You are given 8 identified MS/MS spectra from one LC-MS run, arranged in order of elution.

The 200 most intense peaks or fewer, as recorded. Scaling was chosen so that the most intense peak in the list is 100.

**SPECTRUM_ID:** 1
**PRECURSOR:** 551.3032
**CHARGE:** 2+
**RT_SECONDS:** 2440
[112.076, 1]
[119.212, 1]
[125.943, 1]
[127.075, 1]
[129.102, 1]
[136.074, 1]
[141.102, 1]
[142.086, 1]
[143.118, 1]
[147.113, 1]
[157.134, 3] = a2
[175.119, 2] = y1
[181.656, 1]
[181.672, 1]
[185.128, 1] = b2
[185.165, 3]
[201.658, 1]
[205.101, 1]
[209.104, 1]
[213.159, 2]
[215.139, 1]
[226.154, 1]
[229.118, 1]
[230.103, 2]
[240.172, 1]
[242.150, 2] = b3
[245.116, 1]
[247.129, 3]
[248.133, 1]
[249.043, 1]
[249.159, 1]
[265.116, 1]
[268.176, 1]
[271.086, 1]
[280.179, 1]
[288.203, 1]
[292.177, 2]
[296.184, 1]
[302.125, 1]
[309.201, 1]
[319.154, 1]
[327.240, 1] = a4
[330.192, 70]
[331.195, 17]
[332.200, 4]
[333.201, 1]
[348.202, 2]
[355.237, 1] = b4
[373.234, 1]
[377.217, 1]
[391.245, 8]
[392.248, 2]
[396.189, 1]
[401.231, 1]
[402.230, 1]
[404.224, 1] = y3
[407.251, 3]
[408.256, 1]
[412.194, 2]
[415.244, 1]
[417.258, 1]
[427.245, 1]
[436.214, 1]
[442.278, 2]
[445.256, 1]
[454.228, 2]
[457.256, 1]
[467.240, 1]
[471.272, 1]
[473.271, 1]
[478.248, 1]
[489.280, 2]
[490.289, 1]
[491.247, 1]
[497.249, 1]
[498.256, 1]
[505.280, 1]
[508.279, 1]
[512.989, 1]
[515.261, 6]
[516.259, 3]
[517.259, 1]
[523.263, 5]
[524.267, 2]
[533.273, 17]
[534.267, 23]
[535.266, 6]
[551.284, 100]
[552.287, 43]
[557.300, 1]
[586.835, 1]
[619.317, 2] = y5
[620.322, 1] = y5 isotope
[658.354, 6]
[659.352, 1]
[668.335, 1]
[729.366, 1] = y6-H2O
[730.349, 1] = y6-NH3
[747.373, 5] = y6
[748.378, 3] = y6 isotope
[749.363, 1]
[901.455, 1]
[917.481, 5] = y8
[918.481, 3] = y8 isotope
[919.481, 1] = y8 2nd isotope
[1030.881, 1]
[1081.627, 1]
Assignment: ALGIQNTTQR
ID confidence: 0.90
Could also be: n/a
PTMs: none
Chemical formula: C45H80N16O16
Error: -1.8 ppm
Cleavages seen: 6 of 9
Source protein: Uncharacterized MFS-type transporter Rv2994 (Rv2994, P9WJW7)
Residues: 340-349

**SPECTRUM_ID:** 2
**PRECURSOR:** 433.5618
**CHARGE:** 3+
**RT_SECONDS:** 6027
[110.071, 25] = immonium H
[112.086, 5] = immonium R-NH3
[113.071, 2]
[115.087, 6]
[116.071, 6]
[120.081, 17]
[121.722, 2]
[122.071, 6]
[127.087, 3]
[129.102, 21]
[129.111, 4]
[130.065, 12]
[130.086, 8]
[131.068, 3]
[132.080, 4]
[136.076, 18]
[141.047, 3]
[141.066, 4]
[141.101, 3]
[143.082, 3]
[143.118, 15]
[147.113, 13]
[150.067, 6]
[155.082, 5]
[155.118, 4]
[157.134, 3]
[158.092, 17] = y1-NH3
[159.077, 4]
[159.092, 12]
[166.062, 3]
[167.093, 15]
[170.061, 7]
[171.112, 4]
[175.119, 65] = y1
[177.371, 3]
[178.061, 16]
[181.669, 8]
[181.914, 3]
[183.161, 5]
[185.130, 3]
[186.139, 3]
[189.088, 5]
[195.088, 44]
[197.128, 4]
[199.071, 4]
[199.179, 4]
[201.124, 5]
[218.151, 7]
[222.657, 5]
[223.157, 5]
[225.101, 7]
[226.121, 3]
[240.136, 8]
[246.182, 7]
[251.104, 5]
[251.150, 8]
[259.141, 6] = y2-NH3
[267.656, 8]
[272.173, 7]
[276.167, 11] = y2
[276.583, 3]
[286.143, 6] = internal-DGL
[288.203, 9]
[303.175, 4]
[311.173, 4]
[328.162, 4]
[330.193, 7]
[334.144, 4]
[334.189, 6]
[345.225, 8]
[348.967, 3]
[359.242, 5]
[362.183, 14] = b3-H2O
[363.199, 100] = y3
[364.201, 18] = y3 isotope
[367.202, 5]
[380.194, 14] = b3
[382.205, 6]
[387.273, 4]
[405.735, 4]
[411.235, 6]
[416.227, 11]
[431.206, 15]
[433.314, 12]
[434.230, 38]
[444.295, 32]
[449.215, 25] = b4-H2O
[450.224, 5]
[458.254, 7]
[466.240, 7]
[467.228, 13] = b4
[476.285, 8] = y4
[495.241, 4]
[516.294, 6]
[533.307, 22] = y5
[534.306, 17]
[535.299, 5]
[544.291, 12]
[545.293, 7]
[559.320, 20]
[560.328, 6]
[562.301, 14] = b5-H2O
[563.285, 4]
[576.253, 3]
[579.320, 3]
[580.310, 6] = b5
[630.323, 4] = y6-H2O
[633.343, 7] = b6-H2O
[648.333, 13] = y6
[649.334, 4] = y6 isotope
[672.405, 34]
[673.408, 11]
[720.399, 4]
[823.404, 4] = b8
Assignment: ELHSIADGLSTR
ID confidence: 0.99
Could also be: n/a
PTMs: none
Chemical formula: C54H91N17O20
Error: +0.7 ppm
Cleavages seen: 9 of 11
Source protein: Iron-sulfur cluster carrier protein (mrp, P9WJN7)
Residues: 354-365
Likely interfering peptide: HGIDVGIR [z=2] - b2 195.088, y2 288.203, y3 345.225, y4 444.295, y5 559.320, y6 672.405

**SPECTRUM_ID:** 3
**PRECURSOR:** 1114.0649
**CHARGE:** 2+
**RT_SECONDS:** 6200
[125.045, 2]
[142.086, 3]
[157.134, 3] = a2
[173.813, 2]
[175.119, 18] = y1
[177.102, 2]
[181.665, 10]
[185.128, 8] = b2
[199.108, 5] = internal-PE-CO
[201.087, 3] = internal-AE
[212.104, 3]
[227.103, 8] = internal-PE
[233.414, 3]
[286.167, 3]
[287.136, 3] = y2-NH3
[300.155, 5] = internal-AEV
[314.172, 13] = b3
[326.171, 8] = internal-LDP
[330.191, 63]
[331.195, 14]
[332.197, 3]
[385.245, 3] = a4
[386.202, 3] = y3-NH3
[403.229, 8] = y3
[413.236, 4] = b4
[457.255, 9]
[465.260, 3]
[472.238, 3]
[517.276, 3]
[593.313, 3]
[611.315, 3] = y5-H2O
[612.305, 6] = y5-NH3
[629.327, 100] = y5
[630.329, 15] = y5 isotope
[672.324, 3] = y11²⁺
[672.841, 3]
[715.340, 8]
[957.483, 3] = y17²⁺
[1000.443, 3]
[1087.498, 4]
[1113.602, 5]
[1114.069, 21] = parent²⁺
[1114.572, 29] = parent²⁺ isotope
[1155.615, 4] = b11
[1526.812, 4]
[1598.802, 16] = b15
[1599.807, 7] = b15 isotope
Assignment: IAEVVSGIDRDNTLDPEVER
ID confidence: 0.90
Could also be: n/a
PTMs: none
Chemical formula: C93H155N27O36
Error: +1.1 ppm
Cleavages seen: 8 of 19
Source protein: Probable transcriptional regulatory protein (Probably TetR-family) (Rv3295, P96900)
Residues: 140-159

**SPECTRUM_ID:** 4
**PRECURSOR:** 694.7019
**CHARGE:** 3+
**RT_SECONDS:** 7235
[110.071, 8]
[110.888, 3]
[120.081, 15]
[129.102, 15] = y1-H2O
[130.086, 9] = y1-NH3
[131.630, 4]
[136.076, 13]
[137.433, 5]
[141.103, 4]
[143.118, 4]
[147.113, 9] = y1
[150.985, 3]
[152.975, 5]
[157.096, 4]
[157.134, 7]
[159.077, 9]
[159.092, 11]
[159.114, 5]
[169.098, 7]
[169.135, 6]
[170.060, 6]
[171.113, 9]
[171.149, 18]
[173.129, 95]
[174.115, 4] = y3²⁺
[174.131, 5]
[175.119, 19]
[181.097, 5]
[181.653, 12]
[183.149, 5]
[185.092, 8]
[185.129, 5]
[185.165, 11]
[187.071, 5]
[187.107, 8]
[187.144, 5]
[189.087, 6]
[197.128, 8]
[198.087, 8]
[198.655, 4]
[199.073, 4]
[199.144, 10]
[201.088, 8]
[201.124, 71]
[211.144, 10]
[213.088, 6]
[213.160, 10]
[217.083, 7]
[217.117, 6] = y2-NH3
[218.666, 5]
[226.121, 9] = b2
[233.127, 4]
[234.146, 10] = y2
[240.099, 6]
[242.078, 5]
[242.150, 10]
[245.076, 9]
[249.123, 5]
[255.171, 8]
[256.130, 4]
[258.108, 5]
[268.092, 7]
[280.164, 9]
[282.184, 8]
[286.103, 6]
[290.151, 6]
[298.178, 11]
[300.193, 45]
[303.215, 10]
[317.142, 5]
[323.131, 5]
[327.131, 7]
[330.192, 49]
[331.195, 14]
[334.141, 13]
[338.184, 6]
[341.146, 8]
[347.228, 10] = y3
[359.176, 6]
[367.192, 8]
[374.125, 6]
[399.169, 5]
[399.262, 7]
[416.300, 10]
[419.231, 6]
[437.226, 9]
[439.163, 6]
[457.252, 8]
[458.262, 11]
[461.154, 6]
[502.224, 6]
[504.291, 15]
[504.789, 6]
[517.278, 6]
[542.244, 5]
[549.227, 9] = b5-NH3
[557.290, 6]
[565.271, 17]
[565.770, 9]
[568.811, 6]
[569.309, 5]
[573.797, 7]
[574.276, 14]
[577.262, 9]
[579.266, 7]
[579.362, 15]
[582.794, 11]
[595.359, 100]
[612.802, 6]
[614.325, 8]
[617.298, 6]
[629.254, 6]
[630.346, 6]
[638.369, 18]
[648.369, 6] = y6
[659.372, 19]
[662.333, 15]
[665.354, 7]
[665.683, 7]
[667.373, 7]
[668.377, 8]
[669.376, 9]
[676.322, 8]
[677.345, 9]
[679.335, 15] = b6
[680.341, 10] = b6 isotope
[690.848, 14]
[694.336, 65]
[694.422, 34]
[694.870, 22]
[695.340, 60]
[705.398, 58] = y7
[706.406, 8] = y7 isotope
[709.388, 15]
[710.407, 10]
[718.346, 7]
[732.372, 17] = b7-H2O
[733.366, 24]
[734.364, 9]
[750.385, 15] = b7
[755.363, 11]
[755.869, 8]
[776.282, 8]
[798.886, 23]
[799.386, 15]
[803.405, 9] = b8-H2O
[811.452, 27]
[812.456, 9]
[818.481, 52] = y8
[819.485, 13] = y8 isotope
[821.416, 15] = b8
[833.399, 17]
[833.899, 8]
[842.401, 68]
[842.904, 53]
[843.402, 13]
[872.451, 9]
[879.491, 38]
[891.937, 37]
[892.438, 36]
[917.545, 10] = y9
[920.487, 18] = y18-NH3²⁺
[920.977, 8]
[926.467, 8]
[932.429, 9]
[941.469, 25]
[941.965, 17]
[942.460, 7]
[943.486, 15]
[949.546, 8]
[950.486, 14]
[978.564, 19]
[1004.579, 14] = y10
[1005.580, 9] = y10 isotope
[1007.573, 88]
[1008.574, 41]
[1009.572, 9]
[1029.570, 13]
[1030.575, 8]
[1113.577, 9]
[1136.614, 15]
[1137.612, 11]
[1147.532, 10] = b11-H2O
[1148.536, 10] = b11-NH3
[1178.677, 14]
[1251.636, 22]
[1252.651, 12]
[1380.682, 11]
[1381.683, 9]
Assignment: QPPQDLAAEQSVLGGMLLSK
ID confidence: 0.99
Could also be: n/a
PTMs: none
Chemical formula: C90H152N24O30S
Error: +0.6 ppm
Cleavages seen: 12 of 19
Source protein: Replicative DNA helicase DnaB (dnaB, P9WMR3)
Residues: 23-42
Likely interfering peptide: SLVVSSEEDEPVTMYLRK [z=3] - b2 201.124, b3 300.193, y2 303.215, b4 399.262, y3 416.300, y4 579.362, y5 710.407, y6 811.452, y8 1007.573, y9 1136.614, y10 1251.636, y11 1380.682

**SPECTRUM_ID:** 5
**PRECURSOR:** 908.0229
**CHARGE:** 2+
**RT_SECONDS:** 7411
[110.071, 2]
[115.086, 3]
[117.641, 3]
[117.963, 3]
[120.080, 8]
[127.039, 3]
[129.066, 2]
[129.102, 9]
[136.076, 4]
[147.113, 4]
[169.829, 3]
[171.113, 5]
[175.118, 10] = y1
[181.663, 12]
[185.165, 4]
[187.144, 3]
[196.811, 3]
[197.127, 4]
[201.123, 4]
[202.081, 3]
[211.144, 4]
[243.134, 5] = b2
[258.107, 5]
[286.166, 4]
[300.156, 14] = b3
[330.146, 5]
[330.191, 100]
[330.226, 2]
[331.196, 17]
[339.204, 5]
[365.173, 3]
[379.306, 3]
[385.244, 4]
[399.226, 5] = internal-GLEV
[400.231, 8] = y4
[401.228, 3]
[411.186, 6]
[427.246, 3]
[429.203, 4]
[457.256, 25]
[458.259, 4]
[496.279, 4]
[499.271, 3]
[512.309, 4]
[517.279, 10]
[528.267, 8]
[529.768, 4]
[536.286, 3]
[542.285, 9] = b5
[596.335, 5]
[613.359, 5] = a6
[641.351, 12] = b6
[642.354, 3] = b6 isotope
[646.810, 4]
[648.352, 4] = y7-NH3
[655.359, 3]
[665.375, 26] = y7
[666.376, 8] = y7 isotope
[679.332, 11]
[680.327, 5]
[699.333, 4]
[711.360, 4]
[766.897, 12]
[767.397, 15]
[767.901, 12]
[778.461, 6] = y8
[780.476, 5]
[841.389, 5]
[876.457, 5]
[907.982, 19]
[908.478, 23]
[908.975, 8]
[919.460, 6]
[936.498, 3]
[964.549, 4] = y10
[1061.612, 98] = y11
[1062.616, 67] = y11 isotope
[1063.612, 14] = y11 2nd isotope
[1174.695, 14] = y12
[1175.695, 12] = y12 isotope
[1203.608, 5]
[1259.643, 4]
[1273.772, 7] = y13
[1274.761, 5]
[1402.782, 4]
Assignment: LEGLEVIPSVLPPAPAGR
ID confidence: 0.98
Could also be: n/a
PTMs: none
Chemical formula: C83H139N21O24
Error: +0.6 ppm
Cleavages seen: 10 of 17
Source protein: Phenylalanine--tRNA ligase beta subunit (pheT, P9WFU1)
Residues: 481-498

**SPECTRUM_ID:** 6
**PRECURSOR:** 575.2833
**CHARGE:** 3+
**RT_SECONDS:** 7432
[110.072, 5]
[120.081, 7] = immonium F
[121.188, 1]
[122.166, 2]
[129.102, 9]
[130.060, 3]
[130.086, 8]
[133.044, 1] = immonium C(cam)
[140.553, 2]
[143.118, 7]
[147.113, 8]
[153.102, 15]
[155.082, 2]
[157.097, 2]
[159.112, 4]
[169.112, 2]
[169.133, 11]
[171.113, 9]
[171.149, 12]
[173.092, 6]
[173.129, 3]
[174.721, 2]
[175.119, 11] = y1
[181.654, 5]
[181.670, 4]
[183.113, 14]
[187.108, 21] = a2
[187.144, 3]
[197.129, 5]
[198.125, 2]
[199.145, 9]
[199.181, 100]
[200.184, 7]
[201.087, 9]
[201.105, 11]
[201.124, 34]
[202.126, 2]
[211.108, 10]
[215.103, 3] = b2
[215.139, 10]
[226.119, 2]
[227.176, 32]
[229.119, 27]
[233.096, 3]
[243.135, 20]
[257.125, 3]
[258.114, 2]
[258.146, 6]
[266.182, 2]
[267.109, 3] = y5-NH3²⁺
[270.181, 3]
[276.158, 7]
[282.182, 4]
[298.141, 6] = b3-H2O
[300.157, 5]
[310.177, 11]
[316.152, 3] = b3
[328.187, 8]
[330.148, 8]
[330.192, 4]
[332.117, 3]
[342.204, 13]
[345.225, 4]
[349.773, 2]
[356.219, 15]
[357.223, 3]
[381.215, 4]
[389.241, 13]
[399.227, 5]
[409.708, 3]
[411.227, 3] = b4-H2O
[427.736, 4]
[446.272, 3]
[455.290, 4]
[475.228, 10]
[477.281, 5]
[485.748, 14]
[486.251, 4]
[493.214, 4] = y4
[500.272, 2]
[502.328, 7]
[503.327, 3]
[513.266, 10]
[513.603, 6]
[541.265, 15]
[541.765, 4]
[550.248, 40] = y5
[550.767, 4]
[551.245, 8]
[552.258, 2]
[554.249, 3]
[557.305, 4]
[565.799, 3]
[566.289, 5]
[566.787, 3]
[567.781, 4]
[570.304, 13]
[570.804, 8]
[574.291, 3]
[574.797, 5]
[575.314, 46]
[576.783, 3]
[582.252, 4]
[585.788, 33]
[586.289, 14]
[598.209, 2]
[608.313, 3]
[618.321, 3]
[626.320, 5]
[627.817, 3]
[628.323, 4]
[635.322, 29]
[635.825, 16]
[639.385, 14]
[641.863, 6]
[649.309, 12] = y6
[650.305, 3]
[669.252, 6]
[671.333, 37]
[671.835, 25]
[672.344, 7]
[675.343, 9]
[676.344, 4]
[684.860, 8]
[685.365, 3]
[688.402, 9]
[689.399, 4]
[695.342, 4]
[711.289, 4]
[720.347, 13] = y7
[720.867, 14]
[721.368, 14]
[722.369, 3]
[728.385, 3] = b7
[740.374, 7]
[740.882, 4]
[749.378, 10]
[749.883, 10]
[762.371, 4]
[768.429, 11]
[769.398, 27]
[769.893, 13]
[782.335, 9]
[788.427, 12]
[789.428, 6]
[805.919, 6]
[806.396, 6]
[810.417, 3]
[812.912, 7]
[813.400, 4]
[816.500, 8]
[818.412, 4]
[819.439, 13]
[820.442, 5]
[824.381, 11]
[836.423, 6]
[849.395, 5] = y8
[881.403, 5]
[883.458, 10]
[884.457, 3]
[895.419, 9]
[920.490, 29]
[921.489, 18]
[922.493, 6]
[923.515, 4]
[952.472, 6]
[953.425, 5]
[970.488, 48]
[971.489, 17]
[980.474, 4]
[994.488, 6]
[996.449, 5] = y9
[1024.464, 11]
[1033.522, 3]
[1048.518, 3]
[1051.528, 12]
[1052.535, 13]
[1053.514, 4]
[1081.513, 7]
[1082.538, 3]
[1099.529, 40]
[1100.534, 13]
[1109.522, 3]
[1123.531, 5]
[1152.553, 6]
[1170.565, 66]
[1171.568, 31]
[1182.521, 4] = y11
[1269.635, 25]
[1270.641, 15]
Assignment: DVTIIDAFEAVGAC(+57.02)SR
ID confidence: 0.90
Could also be: n/a
PTMs: carbamidomethylation on C14
Chemical formula: C73H118N20O26S
Error: +2.0 ppm
Cleavages seen: 10 of 15
Source protein: Dihydroxy-acid dehydratase (ilvD, P9WKJ5)
Residues: 177-192

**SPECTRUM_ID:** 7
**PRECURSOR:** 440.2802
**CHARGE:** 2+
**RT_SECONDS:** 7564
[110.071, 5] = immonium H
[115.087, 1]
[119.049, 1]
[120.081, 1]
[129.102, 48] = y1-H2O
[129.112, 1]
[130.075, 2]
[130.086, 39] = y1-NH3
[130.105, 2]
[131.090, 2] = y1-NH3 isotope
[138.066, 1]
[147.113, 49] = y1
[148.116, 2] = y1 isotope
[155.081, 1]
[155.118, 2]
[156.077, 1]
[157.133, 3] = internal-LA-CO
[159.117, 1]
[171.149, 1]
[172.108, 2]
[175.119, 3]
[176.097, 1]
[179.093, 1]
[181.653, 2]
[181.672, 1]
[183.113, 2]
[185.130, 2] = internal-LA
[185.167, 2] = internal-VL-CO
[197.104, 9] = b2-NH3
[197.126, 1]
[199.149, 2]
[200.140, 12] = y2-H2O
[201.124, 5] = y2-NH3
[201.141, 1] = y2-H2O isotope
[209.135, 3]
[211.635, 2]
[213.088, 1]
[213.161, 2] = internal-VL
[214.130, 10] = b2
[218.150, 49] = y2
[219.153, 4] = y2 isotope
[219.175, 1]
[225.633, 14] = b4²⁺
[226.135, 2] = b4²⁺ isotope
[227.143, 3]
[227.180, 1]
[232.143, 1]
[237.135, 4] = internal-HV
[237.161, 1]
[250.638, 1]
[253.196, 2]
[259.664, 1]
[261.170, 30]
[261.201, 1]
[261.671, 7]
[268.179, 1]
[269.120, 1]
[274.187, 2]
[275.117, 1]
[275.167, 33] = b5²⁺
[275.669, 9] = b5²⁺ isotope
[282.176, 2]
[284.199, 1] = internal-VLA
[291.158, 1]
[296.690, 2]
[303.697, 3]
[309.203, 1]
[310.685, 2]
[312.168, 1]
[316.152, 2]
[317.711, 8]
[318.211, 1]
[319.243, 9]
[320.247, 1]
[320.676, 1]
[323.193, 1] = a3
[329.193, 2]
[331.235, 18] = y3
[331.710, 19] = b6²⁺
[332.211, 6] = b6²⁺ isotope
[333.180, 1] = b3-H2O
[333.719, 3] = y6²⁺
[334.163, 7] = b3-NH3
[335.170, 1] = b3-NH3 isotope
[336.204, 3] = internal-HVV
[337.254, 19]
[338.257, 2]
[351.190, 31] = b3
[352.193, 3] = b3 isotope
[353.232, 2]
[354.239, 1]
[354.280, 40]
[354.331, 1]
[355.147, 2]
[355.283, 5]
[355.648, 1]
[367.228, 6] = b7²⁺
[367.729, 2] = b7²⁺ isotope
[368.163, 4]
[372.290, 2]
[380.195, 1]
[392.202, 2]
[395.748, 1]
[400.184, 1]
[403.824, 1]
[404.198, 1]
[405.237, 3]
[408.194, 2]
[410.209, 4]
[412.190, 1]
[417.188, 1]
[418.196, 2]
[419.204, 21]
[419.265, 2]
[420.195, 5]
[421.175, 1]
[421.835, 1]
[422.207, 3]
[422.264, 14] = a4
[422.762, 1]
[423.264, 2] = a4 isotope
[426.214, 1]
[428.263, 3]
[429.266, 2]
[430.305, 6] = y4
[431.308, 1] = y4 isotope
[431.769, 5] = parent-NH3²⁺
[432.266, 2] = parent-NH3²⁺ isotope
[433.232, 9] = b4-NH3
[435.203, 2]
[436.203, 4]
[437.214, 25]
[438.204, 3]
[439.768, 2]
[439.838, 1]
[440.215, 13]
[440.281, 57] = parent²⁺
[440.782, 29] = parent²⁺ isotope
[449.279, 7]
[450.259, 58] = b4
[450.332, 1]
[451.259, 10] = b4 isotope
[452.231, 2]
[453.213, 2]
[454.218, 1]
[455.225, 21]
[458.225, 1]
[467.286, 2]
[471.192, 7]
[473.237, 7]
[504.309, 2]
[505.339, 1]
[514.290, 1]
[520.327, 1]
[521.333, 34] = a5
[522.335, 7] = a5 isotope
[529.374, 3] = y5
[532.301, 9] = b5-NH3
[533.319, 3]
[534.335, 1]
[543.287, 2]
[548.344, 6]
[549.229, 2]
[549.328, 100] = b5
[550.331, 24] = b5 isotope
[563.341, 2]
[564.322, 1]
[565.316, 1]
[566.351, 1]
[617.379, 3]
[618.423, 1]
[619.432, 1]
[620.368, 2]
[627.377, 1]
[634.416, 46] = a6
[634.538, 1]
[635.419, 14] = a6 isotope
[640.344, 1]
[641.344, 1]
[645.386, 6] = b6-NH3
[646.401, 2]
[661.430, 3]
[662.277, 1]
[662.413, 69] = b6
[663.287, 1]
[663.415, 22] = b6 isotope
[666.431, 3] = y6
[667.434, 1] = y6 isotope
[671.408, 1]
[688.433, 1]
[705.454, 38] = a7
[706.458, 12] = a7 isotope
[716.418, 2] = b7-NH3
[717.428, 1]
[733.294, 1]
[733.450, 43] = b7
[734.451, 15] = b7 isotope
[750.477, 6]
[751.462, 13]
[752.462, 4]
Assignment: GRHVVLAK
ID confidence: 0.99
Could also be: n/a
PTMs: none
Chemical formula: C39H70N14O9
Error: +0.9 ppm
Cleavages seen: 6 of 7
Source protein: Chaperonin GroEL 1 (groEL1, P9WPE9)
Residues: 34-41
Likely interfering peptide: HELALLPDVPGR [z=3] - y1 175.119, y2 232.143, y3 329.193, b3 380.195, y4 428.263, y5 543.287, y6 640.344

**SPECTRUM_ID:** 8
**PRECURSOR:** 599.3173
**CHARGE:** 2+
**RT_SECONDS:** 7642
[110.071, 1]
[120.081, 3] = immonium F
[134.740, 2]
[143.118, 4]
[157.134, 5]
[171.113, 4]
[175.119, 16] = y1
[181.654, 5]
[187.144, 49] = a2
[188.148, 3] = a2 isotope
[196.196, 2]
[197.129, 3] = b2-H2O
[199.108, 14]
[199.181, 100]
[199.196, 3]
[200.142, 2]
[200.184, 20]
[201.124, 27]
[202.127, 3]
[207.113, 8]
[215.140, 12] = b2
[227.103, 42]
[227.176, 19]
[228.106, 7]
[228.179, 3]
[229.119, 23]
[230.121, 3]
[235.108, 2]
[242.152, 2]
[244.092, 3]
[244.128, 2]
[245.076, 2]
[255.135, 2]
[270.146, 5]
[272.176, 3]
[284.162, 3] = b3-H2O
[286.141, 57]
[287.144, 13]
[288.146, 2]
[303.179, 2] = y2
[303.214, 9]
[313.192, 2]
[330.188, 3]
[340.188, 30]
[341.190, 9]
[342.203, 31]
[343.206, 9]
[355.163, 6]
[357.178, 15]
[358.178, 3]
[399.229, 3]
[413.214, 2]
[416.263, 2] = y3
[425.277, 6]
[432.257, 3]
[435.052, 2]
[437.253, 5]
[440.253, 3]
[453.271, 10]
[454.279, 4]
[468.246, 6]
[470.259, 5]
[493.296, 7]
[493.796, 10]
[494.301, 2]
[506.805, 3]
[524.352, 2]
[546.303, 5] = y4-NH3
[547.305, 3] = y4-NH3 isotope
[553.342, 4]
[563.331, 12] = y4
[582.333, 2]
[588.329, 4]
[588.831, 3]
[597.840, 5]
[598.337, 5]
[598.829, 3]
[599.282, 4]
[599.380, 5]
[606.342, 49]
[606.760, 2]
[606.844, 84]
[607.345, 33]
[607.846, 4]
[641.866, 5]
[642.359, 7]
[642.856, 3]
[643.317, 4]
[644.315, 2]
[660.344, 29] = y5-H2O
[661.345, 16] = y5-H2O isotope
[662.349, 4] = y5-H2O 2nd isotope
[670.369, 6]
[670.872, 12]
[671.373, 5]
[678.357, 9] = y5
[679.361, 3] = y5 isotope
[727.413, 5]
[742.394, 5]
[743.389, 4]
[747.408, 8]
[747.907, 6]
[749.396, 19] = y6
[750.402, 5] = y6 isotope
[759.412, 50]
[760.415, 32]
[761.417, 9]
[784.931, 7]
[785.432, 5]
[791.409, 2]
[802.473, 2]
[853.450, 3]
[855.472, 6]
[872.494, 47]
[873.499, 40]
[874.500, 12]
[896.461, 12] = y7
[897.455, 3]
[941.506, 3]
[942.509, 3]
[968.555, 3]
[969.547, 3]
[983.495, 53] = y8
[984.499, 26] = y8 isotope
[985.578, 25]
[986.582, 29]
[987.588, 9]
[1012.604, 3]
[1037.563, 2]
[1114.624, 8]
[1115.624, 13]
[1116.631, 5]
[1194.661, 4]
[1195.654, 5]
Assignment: TLSFADFLQR
ID confidence: 0.99
Could also be: n/a
PTMs: none
Chemical formula: C55H84N14O16
Error: +0.9 ppm
Cleavages seen: 8 of 9
Source protein: Conserved protein (Rv3040c, O53287)
Residues: 144-153
Likely interfering peptide: LIDLGAPEIIVNNEKR [z=3] - b2 227.176, y2 303.214, b3 342.203, y3 432.257, y6 759.412, y7 872.494, y8 985.578, y9 1114.624

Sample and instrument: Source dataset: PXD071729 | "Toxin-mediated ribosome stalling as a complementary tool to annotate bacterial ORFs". organism=Mycobacterium tuberculosis H37Rv. Enzyme used for proteolysis: trypsin. These spectra were measured on Orbitrap Eclipse.